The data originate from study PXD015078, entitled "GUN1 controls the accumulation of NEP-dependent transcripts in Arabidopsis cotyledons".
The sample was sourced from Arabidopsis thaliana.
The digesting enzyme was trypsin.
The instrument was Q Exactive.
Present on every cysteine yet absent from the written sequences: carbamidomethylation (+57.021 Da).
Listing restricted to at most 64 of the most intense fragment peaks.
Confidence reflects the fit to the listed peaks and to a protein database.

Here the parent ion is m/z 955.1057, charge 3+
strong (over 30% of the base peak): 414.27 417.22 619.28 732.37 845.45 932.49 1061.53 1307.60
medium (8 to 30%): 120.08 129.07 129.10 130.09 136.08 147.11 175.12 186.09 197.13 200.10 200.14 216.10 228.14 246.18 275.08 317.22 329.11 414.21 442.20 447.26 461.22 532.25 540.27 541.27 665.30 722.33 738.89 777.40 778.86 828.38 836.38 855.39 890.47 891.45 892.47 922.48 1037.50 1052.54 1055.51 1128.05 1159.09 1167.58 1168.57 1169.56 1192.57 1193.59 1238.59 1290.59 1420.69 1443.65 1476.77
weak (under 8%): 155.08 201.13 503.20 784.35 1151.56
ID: VAMTHPM[Oxidation]AVTNCNIDMESLISDQNR
Assignment confidence: 0.90
Other possibilities: VAM[Oxidation]THPMAVTNCNIDMESLISDQNR - 0.10
Mods: oxidation on M7
Elemental formula: C115H191N35O42S4
Matched intensity: 58%
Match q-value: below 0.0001
Protein: Coatomer subunit gamma (At4g34450, Q0WW26)
Position in protein: 319-343
Organism: Arabidopsis thaliana
Marked peaks, assuming the first: 175.12 (y1); 417.22 (y3); 532.25 (y4); 619.28 (y5); 732.37 (y6); 845.45 (y7); 932.49 (y8); 1061.53 (y9); 1192.57 (y10); 1307.60 (y11); 1420.69 (y12); 540.27 (b5); 784.35 (b7); 855.39 (b8); 1055.51 (b10); 1169.56 (b11); 665.30 (b12++); 1443.65 (b13); 778.86 (b14++); 836.38 (b15++); 1037.50 (b10-H2O); 200.14 (internal-NI-CO); 201.13 (internal-VT); 216.10 (internal-TN); 228.14 (internal-NI); 275.08 (internal-NC); 503.20 (internal-CNID)